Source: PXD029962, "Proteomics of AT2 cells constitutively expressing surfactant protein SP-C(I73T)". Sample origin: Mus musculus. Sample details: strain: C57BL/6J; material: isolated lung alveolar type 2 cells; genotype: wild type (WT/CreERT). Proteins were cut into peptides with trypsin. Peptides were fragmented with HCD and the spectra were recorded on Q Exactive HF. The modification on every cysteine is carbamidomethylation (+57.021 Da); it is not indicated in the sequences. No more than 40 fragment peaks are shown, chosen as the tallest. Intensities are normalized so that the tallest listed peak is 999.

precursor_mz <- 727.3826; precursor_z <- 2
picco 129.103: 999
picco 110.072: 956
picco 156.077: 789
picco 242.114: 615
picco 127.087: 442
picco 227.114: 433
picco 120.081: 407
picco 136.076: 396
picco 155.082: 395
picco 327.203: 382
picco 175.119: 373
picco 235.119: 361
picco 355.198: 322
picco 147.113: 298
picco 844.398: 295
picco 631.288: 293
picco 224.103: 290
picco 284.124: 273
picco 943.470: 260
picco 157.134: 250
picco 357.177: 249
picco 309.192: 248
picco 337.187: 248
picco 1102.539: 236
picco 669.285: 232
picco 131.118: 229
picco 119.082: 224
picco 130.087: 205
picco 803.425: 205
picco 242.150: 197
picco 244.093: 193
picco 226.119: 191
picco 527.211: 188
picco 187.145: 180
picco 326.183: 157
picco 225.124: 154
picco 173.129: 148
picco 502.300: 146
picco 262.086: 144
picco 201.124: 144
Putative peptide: GVPGSIVNVSSMVAH
Estimated confidence: 0.85
Runners-up: none
Modified residues: none; Elemental formula: C62H104N18O20S; Precursor error: +7.7 ppm; Matched intensity: 45%; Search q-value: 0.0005; Taxon: Mus musculus; Precursor neutral mass: 1452.751 Da; Residues whose order the peaks leave open: G1-I6, N8-V9, S10-M12
Peaks accounted for: 156.08 y(1); 227.11 y(2); 326.18 y(3); 631.29 y(6); 844.40 y(8); 943.47 y(9); 129.10 a(2); 224.10 internal PGS-H2O; 242.11 internal PGS; 327.20 internal IVN; 355.20 internal PGSI; 110.07 H immonium